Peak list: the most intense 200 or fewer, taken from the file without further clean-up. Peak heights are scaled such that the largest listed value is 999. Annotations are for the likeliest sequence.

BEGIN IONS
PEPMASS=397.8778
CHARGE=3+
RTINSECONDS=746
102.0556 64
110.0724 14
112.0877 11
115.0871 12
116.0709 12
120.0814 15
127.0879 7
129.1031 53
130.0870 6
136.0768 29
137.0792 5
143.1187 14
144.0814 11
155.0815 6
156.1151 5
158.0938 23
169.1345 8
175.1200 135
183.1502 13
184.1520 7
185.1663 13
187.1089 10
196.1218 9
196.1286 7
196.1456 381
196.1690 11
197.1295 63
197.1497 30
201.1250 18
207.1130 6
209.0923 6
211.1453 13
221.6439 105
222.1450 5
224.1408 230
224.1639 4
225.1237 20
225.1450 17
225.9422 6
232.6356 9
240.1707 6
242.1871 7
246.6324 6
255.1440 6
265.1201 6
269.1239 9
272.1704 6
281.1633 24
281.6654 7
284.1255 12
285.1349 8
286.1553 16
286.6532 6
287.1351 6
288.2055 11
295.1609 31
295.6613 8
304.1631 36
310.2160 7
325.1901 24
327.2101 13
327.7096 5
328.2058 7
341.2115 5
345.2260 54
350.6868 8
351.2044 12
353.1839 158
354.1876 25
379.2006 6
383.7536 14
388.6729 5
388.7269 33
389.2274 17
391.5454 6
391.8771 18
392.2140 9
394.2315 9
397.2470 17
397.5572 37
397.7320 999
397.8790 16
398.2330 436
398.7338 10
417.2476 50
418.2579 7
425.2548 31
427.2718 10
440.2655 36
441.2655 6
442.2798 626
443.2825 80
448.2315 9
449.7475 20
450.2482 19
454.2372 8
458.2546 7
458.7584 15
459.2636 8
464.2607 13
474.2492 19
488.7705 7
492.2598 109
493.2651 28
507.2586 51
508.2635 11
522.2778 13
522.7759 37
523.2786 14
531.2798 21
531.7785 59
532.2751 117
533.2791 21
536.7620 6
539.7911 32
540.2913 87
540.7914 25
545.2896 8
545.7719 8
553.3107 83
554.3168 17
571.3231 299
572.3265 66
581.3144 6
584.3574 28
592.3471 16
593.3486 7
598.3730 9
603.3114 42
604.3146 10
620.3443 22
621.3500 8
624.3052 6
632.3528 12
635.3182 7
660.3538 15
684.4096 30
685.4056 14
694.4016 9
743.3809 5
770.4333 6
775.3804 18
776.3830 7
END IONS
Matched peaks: 175.1200 (y1); 304.1631 (y2); 417.2476 (y3); 532.2751 (y4); 603.3114 (y5); 350.6868 (y6++); 522.7759 (y9++); 492.2598 (b4); 246.6324 (b4++); 295.1609 (b5++); 660.3538 (b6); 775.3804 (b7); 158.0938 (y1-NH3); 286.1553 (y2-H2O); 287.1351 (y2-NH3); 144.0814 (b2-NH3++); 474.2492 (b4-H2O); 464.2607 (a4); 632.3528 (a6); 391.8771 (parent-H2O+++); 397.8790 (parent+++); 102.0556 (imm E); 112.0877 (imm R-NH3); 120.0814 (imm F); 295.6613 (b5++ isotope); 392.2140 (parent-H2O+++ isotope); 493.2651 (b4 isotope); 523.2786 (y9++ isotope); 533.2791 (y4 isotope); 604.3146 (y5 isotope); 776.3830 (b7 isotope)
Peptide call: FRTSPADIER, high
Mods: none | Formula: C51H82N16O17 | Mass error: +6.0 ppm | Intensity explained: 16% | Protein: Hydrophobe/amphiphile efflux-1 family RND transporter (C3Y92_18235, A0A4P6I4X7) | Position in protein: 777-786 | Order not shown by the fragments: R2-S4

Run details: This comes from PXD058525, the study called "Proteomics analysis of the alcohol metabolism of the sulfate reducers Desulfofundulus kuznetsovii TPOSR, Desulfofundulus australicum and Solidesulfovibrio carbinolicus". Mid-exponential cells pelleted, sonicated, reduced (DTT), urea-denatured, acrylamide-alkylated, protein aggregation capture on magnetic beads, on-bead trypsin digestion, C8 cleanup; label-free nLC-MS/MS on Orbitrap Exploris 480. Sample conditions: material: cells; genotype: wild type; treatment: electron donor: ethanol; dose: 20 mM; medium: sulfate basal medium with cobalt and vitamin B12; time: mid-exponential phase. Digestion protease: trypsin. MS/MS on Orbitrap Exploris 480, fragmentation by HCD.